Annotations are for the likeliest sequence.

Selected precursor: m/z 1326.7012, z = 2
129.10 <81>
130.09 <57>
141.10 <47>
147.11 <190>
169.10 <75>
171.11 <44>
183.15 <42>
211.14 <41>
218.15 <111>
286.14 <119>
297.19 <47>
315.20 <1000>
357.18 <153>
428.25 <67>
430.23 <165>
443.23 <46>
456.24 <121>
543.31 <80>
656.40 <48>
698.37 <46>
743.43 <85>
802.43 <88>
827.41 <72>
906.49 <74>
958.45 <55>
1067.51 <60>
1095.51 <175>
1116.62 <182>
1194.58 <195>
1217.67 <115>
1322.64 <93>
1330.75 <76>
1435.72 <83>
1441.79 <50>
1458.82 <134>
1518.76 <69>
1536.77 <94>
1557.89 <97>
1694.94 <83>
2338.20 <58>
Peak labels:
y1+ 147.11
y2+ 218.15
y3+ 315.20
y4+ 430.23
y5+ 543.31
y6+ 656.40
y16++ 906.49
b2+ 171.11
b3+ 286.14
b4+ 357.18
b5+ 456.24
b7+ 698.37
b21+ 2338.20
y1-H2O+ 129.10
y1-NH3+ 130.09
y3-H2O+ 297.19
a5+ 428.25
internal PA-CO 141.10
internal PA 169.10
internal PI-CO 183.15
internal PI 211.14
Candidate: GLDAVLEE(me)M(ox)HVQLTPIYGLLDPAK
Certainty: 0.65
Other possibilities: none close
Precursor neutral mass: 2651.388 Da

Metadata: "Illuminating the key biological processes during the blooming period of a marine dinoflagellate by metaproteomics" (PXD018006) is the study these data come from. Organism: Prorocentrum donghaiense. Metaproteomic comparison of field-collected cells of the bloom-forming marine dinoflagellate Prorocentrum donghaiense at non-bloom, mid-bloom and late-bloom stages, asking how high biomass growth is sustained under low CO2 and inorganic nutrients. The deposited runs appear to be high-pH fractions of peptide samples. Sample details: material: cells (field phytoplankton); setting: coastal sea, dinoflagellate bloom area; extract: tryptic peptides, high-pH reversed-phase fraction. The digesting enzyme was trypsin. Spectra were acquired by HCD fragmentation; the instrument was Q Exactive HF.